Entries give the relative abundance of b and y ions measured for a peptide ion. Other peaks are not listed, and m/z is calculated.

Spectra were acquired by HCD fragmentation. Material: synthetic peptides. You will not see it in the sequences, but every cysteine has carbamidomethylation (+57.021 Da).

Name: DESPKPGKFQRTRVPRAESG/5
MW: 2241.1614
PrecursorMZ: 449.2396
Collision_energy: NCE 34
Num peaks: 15
163.071 2 y_2
245.077 9 b_2
332.109 1 b_3
372.189 1 b_10+++
468.588 3 y_12+++
486.765 1 y_9++
511.287 3 y_13+++
530.294 12 y_14+++
562.645 100 y_15+++
564.815 1 y_10++
605.343 14 y_16+++
616.305 2 y_6
637.694 5 y_17+++
715.373 1 y_7
843.463 2 y_15++

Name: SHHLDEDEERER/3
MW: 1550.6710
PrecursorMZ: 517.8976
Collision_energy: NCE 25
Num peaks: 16
175.119 3 y_1
225.098 37 b_2
230.635 2 y_3++
295.156 6 y_4++
359.678 10 y_5++
362.157 4 b_3
417.191 3 y_6++
475.241 1 b_4
481.712 9 y_7++
539.226 7 y_8++
590.268 2 b_5
595.768 19 y_9++
664.297 100 y_10++
689.287 4 b_11++
834.338 4 b_7
963.380 2 b_8

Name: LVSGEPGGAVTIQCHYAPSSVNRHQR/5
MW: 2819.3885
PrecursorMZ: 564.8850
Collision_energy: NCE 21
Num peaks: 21
213.160 14 b_2
300.192 2 b_3
486.256 10 b_5
537.923 2 y_13+++
540.786 3 y_9++
576.305 2 y_10++
618.304 20 y_15+++
640.330 4 b_7
651.987 100 y_16+++
657.837 2 y_11++
685.010 52 y_17+++
697.352 14 b_8
708.689 11 y_18+++
727.696 17 y_19+++
746.703 11 y_20+++
768.389 23 b_9
779.054 19 y_21+++
806.381 1 y_13++
867.457 2 b_10
870.411 2 y_14++
870.922 2 b_17++

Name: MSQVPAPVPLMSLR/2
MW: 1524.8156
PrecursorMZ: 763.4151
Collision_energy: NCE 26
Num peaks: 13
347.138 30 b_3
375.235 1 y_3
446.207 19 b_4
456.770 4 y_8++
540.815 9 y_10++
543.260 1 b_5
590.350 3 y_11++
614.297 1 b_6
716.412 7 y_6
912.534 10 y_8
983.571 2 y_9
1080.623 100 y_10
1179.692 3 y_11

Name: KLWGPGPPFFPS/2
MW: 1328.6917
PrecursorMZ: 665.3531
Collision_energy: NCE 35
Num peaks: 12
203.103 100 y_2
242.186 2 b_2
350.171 6 y_3
368.711 2 b_7++
417.237 1 b_8++
428.266 2 b_3
485.287 2 b_4
639.361 8 b_6
691.345 2 y_6
736.414 2 b_7
980.535 11 b_9
1127.604 10 b_10

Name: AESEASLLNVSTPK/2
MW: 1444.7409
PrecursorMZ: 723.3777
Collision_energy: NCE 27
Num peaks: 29
147.113 6 y_1
201.087 92 b_2
244.166 75 y_2
288.119 69 b_3
345.213 53 y_3
417.162 21 b_4
432.245 35 y_4
436.266 1 y_8++
479.782 1 y_9++
488.199 13 b_5
515.301 5 y_10++
531.314 18 y_5
575.231 9 b_6
579.822 1 y_11++
623.338 6 y_12++
645.357 69 y_6
687.859 1 y_13++
688.315 10 b_7
758.441 92 y_7
801.399 5 b_8
871.525 42 y_8
915.442 2 b_9
958.557 100 y_9
1014.510 8 b_10
1029.594 71 y_10
1101.542 3 b_11
1158.636 19 y_11
1202.590 2 b_12
1245.668 47 y_12

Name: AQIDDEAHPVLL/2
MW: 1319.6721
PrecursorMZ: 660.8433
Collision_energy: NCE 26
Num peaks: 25
132.102 3 y_1
200.103 100 b_2
245.186 10 y_2
313.187 11 b_3
428.214 2 b_4
440.693 1 b_8++
441.307 11 y_4
489.220 1 b_9++
538.754 4 b_10++
543.241 1 b_5
561.295 3 y_10++
578.366 5 y_5
595.296 5 b_11++
625.325 3 y_11++
649.403 5 y_6
672.284 1 b_6
743.321 1 b_7
778.446 5 y_7
880.380 5 b_8
893.473 11 y_8
977.432 1 b_9
1008.500 49 y_9
1076.501 9 b_10
1121.584 74 y_10
1189.585 2 b_11

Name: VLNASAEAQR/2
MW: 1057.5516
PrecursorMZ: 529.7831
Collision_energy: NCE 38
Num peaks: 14
175.119 15 y_1
213.160 27 b_2
303.178 4 y_2
327.203 13 b_3
331.167 1 y_6++
374.215 21 y_3
398.240 2 b_4
423.707 1 y_8++
503.257 13 y_4
574.294 28 y_5
661.326 63 y_6
732.363 41 y_7
846.406 100 y_8
959.490 9 y_9